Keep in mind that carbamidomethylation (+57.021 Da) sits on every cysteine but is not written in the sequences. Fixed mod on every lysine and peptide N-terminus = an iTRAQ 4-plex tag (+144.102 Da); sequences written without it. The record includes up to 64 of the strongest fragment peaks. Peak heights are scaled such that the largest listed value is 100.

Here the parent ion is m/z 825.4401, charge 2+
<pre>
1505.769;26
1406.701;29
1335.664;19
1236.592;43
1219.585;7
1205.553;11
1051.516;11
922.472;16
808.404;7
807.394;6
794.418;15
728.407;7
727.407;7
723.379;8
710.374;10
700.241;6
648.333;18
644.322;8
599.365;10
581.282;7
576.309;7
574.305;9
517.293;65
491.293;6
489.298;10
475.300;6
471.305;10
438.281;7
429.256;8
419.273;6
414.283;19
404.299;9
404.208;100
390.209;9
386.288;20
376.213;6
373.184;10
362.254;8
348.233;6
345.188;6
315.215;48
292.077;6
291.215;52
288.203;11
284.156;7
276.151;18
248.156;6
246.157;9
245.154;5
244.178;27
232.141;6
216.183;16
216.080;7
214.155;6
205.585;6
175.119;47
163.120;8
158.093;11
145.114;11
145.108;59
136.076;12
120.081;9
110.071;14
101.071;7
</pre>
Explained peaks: 175.119 [y1] | 390.209 [y3] | 576.309 [y5] | 723.379 [y6] | 794.418 [y7] | 922.472 [y8] | 1051.516 [y9] | 1236.592 [y11] | 1335.664 [y12] | 1406.701 [y13] | 244.178 [b1] | 315.215 [b2] | 414.283 [b3] | 471.305 [b4] | 599.365 [b5] | 728.407 [b6] | 158.093 [y1-NH3] | 373.184 [y3-NH3] | 581.282 [y10-H2O(2+)] | 216.183 [a1] | 386.288 [a3] | 101.071 [imm(Q)] | 120.081 [imm(F)] | 145.108 [cleaved tag]
Peptide matches:
#1 VAVGQEQAFSVNTR	secure
Elemental formula: C68[13C]3H116N21[15N]O23
Monoisotopic mass: 1648.8655 Da
Precursor mass error: +0.1 ppm
Protein's organism: Mus musculus
Order taken from the database: S10-V11, N12-T13

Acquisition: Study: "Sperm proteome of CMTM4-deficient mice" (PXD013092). This sample is of Mus musculus origin. Conditions of this sample: material: sperm; itraq mix: Cmtm4 knockout and wild type. Protein cleavage by trypsin. Acquisition was done on Q Exactive.